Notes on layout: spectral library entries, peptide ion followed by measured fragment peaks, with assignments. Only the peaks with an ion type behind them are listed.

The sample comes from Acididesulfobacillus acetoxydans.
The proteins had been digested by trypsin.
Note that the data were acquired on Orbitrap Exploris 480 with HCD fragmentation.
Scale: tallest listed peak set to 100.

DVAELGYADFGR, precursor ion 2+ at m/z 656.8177
785.363=100% = y7
136.076=51% = imm. Y
898.443=45% = y8
215.103=42% = b2
187.109=40% = a2
286.140=30% = b3
1098.526=27% = y10
379.210=26% = y3
565.276=23% = y5
175.119=22% = y1
415.181=20% = b4
1027.495=17% = y9
120.081=14% = imm. F
102.056=13% = imm. E
494.237=10% = y4
Assignment confidence: 0.99

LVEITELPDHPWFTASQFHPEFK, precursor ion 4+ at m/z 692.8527
185.166=100% = a2
213.161=56% = b2
215.140=43% = int. IT
520.279=42% = y4
129.103=41% = y1-H2O
985.967=40% = y16 2+
110.072=35% = imm. H
231.099=30% = int. TE
342.205=26% = b3
1157.559=21% = y19 2+
1042.511=20% = y17 2+
804.404=18% = y6
243.133=16% = int. EI
326.172=15% = int. LPD
350.147=14% = int. PDH
120.082=13% = imm. F
197.130=13% = int. IT-H2O
657.648=12% = y16 3+
1019.493=12% = y8
1107.038=12% = y18 2+
294.184=12% = y2
229.120=11% = int. VE
455.213=11% = int. ELPD
811.396=11% = y13 2+
344.185=10% = int. EIT
1621.809=10% = y13
657.338=10% = y5
102.056=10% = imm. E
147.113=9% = y1
203.103=9% = int. TE-CO
213.089=8% = int. PD
201.124=8% = int. VE-CO
879.938=8% = y14 2+
Assignment confidence: 0.99

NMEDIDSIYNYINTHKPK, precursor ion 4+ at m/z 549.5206
136.076=100% = imm. Y
639.337=71% = y10 2+
129.103=47% = y1-H2O
557.804=35% = y9 2+
244.168=28% = y2
630.830=24% = y10-NH3 2+
837.499=23% = y7
724.417=23% = y6
493.258=18% = y12 3+
246.093=18% = b2
490.164=16% = b4
1000.556=13% = y8
805.298=13% = b7
147.114=12% = y1
Assignment confidence: 0.99

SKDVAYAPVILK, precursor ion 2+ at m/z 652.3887
129.103=100% = y1-H2O
874.544=26% = y8
1089.646=20% = y10 isotope
1088.644=19% = y10
216.135=17% = b2
803.509=17% = y7
569.405=17% = y5
331.163=16% = b3
147.114=13% = y1
640.443=10% = y6
974.619=9% = y9 isotope
973.609=9% = y9
260.198=9% = y2
430.231=8% = b4
313.152=6% = b3-H2O
130.087=6% = y1-NH3
310.215=5% = int. PVI
373.284=5% = y3
735.373=4% = b7
198.124=4% = b2-H2O
931.491=4% = b9
501.270=4% = b5
136.076=4% = imm. Y
402.236=3% = a4
101.108=3% = imm. K
Assignment confidence: 0.99